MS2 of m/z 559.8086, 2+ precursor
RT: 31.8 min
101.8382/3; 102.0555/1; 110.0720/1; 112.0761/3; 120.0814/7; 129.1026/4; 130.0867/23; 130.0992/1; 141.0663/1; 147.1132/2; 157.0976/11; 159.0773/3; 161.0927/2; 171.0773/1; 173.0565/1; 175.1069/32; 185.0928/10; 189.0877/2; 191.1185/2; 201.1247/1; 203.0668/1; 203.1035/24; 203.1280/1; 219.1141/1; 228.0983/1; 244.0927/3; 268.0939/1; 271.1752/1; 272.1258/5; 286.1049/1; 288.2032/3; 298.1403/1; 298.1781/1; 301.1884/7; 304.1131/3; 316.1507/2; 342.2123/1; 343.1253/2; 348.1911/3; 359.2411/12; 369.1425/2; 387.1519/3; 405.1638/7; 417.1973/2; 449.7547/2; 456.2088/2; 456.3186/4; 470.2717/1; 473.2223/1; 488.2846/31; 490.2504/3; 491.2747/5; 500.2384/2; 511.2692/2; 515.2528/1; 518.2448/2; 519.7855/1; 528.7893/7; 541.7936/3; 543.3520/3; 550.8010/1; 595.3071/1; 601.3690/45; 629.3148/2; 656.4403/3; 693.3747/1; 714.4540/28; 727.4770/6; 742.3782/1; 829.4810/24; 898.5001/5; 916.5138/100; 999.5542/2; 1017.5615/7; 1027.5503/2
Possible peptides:
1) TTSDLLEALR (confident, 99%)
Modifications: none; Theoretical neutral mass: 1117.5979 Da; Error: +4.2 ppm; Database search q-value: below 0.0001; Taxon: Nitratidesulfovibrio vulgaris; Precursor neutral mass: 1117.603 Da
Explained peaks: 102.06 imm E; 161.09 int. TS-CO; 171.08 int. TS-H2O; 175.11 a2; 185.09 b2-H2O; 189.09 int. TS; 203.07 int. SD; 203.10 b2; 271.18 y2-NH3; 272.13 b3-H2O; 286.10 int. TSD-H2O; 288.20 y2; 298.14 int. SDL-H2O; 301.19 y5^2+; 304.11 int. TSD; 316.15 int. SDL; 342.21 y3-NH3; 359.24 y3; 387.15 b4-H2O; 405.16 b4; 417.20 int. TSDL; 449.75 y8-H2O^2+; 470.27 y4-H2O; 488.28 y4; 490.25 a5; 500.24 b5-H2O; 518.24 b5; 550.80 p-H2O^2+; 601.37 y5; 714.45 y6; 829.48 y7; 898.50 y8-H2O; 916.51 y8; 999.55 y9-H2O; 1017.56 y9

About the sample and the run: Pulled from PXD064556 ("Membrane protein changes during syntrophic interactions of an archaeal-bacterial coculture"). Organisms in this study: Nitratidesulfovibrio vulgaris str. Hildenborough and Methanococcus maripaludis S2. Conditions of this sample: material: whole cells; medium: CCMA medium, anaerobic, 37 °C; time: stationary phase. Proteins were digested with trypsin. Acquisition: HCD on Orbitrap Exploris 480.